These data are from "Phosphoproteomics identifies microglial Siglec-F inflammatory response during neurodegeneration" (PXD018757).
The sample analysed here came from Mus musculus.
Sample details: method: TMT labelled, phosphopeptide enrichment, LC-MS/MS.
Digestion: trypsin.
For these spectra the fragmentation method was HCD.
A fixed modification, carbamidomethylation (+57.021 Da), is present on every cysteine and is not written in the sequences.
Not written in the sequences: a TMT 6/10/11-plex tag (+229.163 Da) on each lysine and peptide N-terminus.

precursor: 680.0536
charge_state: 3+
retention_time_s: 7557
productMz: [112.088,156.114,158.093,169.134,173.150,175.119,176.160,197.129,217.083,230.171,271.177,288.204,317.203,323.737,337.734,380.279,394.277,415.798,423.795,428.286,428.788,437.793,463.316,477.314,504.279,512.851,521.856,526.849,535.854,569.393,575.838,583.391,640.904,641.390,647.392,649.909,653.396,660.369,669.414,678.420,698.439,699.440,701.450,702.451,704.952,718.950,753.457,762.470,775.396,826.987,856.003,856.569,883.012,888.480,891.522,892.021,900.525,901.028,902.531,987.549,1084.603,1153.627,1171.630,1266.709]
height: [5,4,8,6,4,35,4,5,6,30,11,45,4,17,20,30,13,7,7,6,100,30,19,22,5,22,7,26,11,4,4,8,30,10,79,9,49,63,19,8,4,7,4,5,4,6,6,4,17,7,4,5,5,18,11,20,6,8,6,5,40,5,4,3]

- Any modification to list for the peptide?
  Yes. Reportable: phosphorylation on S4.

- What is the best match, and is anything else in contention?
  SKLS[+79.9663]PVLDGVSELR
Confidence in the match: 99%

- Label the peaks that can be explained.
  y1 175.119, y2 288.204, y4 504.279, y6 660.369, y7 775.396, y8 888.480, y9 987.549, y10 1084.603, b1 317.203, b2++ 337.734, b3++ 394.277, b6++ 575.838, y1-NH3 158.093, y2-NH3 271.177, y11-H3PO4 1153.627, y12-H3PO4 1266.709, b4-H3PO4 856.569, b4-H3PO4++ 428.788, b5-H3PO4++ 477.314, b6-H3PO4++ 526.849, b7-H3PO4++ 583.391, b8-H3PO4++ 640.904, b9-H3PO4++ 669.414, b10-H3PO4++ 718.950, b11-H3PO4++ 762.470, b12-H3PO4++ 826.987, precursor-H3PO4+++ 647.392, int. PV-CO 169.134, int. PV 197.129, int. SE 217.083, immonium R-NH3 112.088, whole tag 230.171

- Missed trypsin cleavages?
  Yes, 1: after K2.

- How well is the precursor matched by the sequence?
  The calculated m/z is 680.0498, so the error is +5.5 ppm.

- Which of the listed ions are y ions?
  y1, y2, y4, y6, y7, y8, y9 and y10.